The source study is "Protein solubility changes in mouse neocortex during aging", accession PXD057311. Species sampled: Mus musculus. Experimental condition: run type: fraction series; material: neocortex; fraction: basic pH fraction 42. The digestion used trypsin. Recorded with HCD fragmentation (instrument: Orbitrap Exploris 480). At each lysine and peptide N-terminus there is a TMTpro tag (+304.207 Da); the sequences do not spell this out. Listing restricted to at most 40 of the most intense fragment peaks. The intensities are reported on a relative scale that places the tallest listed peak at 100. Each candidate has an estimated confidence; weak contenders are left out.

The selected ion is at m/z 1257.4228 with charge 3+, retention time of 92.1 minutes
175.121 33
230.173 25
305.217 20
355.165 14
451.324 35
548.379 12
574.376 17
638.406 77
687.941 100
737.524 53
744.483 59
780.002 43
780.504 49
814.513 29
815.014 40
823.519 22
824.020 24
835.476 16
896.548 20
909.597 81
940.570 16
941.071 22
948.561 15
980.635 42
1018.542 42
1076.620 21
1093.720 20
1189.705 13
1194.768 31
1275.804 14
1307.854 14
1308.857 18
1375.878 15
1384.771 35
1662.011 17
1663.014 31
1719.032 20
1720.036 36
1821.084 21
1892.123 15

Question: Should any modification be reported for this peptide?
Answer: No modification to report.

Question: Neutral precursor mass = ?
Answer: By the relation M = (m/z − 1.00728) × 3, M is 3769.247 Da.

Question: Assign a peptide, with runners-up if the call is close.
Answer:
1) KPEIAQVIASYAATGPEQLTLAPGQLILIR (confidence 99%)

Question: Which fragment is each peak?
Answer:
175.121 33 y1
230.173 25 ?
305.217 20 whole tag
355.165 14 int PEQ
451.324 35 ?
548.379 12 ?
574.376 17 b5++
638.406 77 b6++
687.941 100 b7++
737.524 53 b1
744.483 59 b8++
780.002 43 b9++
780.504 49 b9++ isotope
814.513 29 b10-H2O++
815.014 40 b10-H2O++ isotope
823.519 22 b10++
824.020 24 b10++ isotope
835.476 16 ?
896.548 20 ?
909.597 81 y8
940.570 16 b12++
941.071 22 b12++ isotope
948.561 15 ?
980.635 42 y9
1018.542 42 ?
1076.620 21 ?
1093.720 20 y10
1189.705 13 ?
1194.768 31 y11
1275.804 14 b6
1307.854 14 y12
1308.857 18 y12 isotope
1375.878 15 ?
1384.771 35 ?
1662.011 17 y15
1663.014 31 y15 isotope
1719.032 20 y16
1720.036 36 y16 isotope
1821.084 21 ?
1892.123 15 ?